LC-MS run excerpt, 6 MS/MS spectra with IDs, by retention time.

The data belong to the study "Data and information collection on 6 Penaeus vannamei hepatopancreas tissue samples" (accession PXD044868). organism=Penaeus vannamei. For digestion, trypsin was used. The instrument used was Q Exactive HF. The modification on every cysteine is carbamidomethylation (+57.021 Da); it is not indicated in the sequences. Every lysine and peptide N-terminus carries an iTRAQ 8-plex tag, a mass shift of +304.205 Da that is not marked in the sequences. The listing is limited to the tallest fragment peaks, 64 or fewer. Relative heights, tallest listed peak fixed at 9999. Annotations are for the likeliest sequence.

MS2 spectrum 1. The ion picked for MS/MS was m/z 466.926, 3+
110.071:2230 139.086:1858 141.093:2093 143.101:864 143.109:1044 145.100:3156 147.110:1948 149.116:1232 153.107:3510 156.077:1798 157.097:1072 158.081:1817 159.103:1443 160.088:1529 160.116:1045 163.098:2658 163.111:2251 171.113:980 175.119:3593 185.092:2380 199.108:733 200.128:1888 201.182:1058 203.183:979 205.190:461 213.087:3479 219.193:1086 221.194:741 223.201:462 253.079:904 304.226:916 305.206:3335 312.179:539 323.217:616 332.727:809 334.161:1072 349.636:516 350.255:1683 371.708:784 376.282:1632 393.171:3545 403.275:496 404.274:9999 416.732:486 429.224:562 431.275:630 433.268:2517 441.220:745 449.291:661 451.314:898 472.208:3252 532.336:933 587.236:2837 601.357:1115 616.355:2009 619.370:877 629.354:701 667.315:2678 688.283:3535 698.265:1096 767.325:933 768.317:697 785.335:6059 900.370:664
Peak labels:
175.119 y_1 +R
441.220 y_3 +HE
667.315 y_5 +PE
334.161 y_5^2
433.268 b_1 +Q
532.336 b_2 +V
619.370 b_3 +S
601.357 b_3-H2O
110.071 immonium H
Peptide candidates:
1. QVSLPEHER, 0.90
Mods: only the fixed ones; Stretches of unproven order: P5-E6, H7-E8
Likely co-fragmented peptide: VPDPTDCHR (3+, m/z 467.57): y_2 312.179, y_3 472.208, y_4 587.236, y_5 688.283, y_6 785.335

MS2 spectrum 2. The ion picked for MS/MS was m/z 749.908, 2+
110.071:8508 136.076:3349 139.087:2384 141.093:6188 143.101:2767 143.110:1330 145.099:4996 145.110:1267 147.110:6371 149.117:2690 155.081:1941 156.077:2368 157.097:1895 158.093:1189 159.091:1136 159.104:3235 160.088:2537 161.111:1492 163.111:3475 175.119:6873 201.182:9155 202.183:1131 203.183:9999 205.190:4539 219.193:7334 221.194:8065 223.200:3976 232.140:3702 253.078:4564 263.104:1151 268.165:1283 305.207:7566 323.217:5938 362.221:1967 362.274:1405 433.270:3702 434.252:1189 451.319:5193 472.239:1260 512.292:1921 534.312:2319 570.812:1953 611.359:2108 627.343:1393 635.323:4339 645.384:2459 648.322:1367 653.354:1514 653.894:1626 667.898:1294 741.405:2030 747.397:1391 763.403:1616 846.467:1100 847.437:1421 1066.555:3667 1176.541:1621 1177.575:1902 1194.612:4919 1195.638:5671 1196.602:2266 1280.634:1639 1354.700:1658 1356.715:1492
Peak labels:
175.119 y_1 +R
232.140 y_2 +G
747.397 y_7
846.467 y_8 +V
1066.555 y_10 +GY
433.270 b_1 +Q
653.354 b_3 +GY
158.093 y_1-NH3
741.405 prec-NH3^2
136.076 immonium Y
Peptide candidates:
1. QGYVVSSIEGR, 0.90
Mods: only the fixed ones; Protein match: Mitotic checkpoint protein BUB3 (C7M84_018399, A0A3R7SJK4); Stretches of unproven order: G2-Y3, V5-E9

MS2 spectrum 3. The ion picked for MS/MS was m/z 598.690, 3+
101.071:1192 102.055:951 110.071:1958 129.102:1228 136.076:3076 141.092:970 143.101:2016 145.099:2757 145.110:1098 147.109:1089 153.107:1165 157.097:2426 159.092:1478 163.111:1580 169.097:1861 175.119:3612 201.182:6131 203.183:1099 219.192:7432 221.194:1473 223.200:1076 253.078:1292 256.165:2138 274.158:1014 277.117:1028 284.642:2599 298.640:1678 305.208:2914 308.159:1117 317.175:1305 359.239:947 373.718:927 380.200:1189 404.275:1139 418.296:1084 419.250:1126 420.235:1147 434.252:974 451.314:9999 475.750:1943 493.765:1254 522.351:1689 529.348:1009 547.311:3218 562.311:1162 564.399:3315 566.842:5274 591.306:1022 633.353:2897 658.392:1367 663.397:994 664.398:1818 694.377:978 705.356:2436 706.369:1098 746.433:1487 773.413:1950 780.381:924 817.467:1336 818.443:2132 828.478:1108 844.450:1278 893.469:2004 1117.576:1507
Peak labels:
451.314 y_1 +K
564.399 y_2 +I
434.252 b_1 +E
562.311 b_2 +Q
633.353 b_3 +A
746.433 b_4 +L
817.467 b_5 +A
1117.576 b_9
101.071 immonium Q
102.055 immonium E
305.208 intact tag
Peptide candidates:
1. EQALAGAGDIIK, 0.99
Mods: only the fixed ones; Protein match: Ketimine reductase mu-crystallin (C7M84_010226, A0A423T4M2); Stretches of unproven order: G6-D9
Likely co-fragmented peptide: NQFANAADEAVAIR (3+, m/z 598.65): y_1 175.119, y_3 359.239, b_2 547.311, b_3 694.377, y_7 773.413, y_8 844.450

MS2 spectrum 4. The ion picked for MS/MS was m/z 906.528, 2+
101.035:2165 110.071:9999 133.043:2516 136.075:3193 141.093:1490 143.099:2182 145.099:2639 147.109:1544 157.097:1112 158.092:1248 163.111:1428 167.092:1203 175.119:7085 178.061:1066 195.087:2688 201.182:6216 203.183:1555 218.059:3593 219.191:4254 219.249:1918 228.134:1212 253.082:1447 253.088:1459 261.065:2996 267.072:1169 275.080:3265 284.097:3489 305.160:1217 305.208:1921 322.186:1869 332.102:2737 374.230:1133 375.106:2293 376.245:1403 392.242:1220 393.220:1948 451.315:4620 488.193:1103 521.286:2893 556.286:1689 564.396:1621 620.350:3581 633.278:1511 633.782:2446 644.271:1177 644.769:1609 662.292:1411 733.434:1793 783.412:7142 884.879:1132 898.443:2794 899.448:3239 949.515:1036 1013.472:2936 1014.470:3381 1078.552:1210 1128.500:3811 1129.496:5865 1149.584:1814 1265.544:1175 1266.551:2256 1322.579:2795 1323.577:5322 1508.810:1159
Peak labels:
451.315 y_1 +K
564.396 y_2 +L
392.242 b_1 +S
521.286 b_2 +E
620.350 b_3 +V
733.434 b_4 +L
949.515 b_6 +SE
1078.552 b_7 +E
1149.584 b_8 +A
305.208 intact tag
Peptide candidates:
1. SEVLSEEAVLK, 0.90
Mods: only the fixed ones; Protein match: Putative hfb2 protein (C7M84_016463, A0A3R7PAX5); Stretches of unproven order: S5-E6

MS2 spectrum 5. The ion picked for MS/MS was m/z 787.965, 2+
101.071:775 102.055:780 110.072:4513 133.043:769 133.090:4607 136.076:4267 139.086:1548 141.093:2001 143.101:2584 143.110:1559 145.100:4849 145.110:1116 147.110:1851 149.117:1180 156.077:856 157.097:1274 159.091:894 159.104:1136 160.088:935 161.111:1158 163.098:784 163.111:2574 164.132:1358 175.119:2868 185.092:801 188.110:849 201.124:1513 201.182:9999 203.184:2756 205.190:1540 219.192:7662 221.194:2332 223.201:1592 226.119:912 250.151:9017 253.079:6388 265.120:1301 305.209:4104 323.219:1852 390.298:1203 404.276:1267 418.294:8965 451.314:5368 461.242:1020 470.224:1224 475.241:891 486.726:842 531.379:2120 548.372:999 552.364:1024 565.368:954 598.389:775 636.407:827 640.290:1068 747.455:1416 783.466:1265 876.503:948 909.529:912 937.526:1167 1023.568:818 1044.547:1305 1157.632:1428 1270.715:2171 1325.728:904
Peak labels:
451.314 y_1 +K
552.364 y_2 +T
1044.547 y_6
1157.632 y_7 +I
418.294 b_1 +L
531.379 b_2 +I
747.455 b_4 +TD
876.503 b_5 +E
1023.568 b_6 +F
390.298 a_1
102.055 immonium E
Peptide candidates:
1. LITDEFTK, 0.99
Mods: only the fixed ones; Protein match: Uncharacterized protein (C7M84_015402, A0A3R7MP64); Stretches of unproven order: T3-D4

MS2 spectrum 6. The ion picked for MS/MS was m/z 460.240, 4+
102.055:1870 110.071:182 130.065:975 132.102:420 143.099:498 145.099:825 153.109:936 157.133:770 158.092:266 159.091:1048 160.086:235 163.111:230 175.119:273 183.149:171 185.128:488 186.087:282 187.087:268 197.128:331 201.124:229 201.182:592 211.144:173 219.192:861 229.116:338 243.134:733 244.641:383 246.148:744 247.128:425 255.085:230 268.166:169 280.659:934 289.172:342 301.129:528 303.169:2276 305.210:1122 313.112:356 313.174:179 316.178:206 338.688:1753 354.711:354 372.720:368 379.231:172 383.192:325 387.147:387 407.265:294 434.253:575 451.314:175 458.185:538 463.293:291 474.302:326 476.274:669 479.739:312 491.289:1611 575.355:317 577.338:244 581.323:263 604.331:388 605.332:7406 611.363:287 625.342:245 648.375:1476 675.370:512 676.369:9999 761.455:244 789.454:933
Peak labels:
175.119 y_1 +R
244.641 y_4^2 +DVV
625.342 y_5 +H
313.174 y_5^2
479.739 y_8^2 +AFD
434.253 b_1 +E
581.323 b_2 +F
158.092 y_1-NH3
102.055 immonium E
110.071 immonium H
159.091 immonium W
305.210 intact tag
Peptide candidates:
1. EFWIAFDHDVVR, 0.90
Mods: only the fixed ones; Stretches of unproven order: W3-I4, A5-D7, D9-V11